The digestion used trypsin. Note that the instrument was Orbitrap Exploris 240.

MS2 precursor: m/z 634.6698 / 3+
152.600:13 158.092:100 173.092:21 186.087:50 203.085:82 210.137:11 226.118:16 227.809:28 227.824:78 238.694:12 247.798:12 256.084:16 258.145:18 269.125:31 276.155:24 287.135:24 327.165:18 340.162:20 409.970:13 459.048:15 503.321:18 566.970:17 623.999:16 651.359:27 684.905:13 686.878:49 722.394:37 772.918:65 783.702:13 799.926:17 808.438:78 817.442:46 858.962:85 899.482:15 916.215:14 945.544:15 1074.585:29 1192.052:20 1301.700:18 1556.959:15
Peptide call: NATATAAGAVEKGAADVKEK
Est. probability: 99%
PTMs: none
Mass error: +1.1 ppm
Bonds covered: 11 of 19
Precursor neutral mass: 1900.988 Da
Order taken from the database: N1-A2, G8-V10, G13-D16, V17-K18, E19-K20
Matched peaks:
| m/z | ion |
|---|---|
| 158.092 | a2 |
| 858.962 | y18++ |
| 808.438 | y17++ |
| 772.918 | y16++ |
| 186.087 | b2 |
| 686.878 | y14++ |
| 817.442 | y8 |
| 722.394 | y15++ |
| 269.125 | b3-H2O |
| 1074.585 | y10 |
| 651.359 | y13++ |
| 287.135 | b3 |
| 276.155 | y2 |
| 173.092 | int. AT |
| 340.162 | b4-H2O |
| 1301.700 | y13 |
| 503.321 | y4 |
| 258.145 | y2-H2O |
| 799.926 | y17-NH3++ |
| 945.544 | y9 |